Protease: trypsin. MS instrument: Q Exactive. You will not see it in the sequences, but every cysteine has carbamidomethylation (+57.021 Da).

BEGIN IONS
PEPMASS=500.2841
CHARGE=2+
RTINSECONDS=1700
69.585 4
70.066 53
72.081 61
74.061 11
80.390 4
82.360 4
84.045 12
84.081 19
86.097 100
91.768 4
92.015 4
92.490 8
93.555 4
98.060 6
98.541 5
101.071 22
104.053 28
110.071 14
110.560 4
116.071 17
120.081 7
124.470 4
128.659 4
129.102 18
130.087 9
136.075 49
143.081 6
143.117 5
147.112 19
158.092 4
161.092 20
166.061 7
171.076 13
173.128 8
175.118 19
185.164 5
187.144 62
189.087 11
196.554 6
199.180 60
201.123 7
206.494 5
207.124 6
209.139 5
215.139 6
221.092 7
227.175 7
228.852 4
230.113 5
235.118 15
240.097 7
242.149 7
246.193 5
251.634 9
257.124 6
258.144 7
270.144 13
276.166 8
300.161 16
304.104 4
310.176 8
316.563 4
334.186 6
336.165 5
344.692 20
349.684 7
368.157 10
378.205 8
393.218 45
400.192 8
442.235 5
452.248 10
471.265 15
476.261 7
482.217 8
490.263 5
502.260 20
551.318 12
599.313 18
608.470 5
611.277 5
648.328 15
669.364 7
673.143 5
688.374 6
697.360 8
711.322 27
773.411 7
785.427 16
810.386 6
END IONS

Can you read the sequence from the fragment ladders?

The precursor is at m/z 500.2841, its charge is 2+, and its neutral mass is 998.554 Da.

y ladder, starting at 19.018 for water plus a proton, read from the C-terminus:
y1 147.112: +128.094 = K
y2 310.176: +163.064 = Y
y4 452.248: +142.072 = possibly A + A
y5 551.318: +99.070 = V
y6 688.374: +137.056 = H
y7 785.427: +97.053 = P
From the last y ion to the intact peptide (MH+): 214.13 = a gap consistent with L/I + T

Together the steps give [gap 214.13]PHV[gap 142.072]YK, with each open stretch written as its mass.

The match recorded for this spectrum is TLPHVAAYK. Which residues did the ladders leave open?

TL weighs 214.132, for the gap of 214.13.
AA weighs 142.074, for the gap of 142.072.
Peptide mass: 998.555 Da (calculated).

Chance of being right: 0.98
Fragment annotation:
- 86.10: L/I immonium
- 187.14: a2
- 72.08: V immonium
- 70.07: P immonium
- 136.08: Y immonium
- 393.22: y7²⁺
- 344.69: y6²⁺
- 84.08: K-NH3 immonium
- 147.11: y1
- 129.10: y1-H2O
- 785.43: y7
- 235.12: internal PH
- 110.07: H immonium
- 551.32: y5
- 74.06: a1
- 452.25: y4
- 130.09: y1-NH3
- 310.18: y2
- 242.15: internal VAA
- 476.26: internal PHVAA
- 143.08: internal AA
- 215.14: b2
- 207.12: internal PH-CO
- 334.19: internal PHV
- 688.37: y6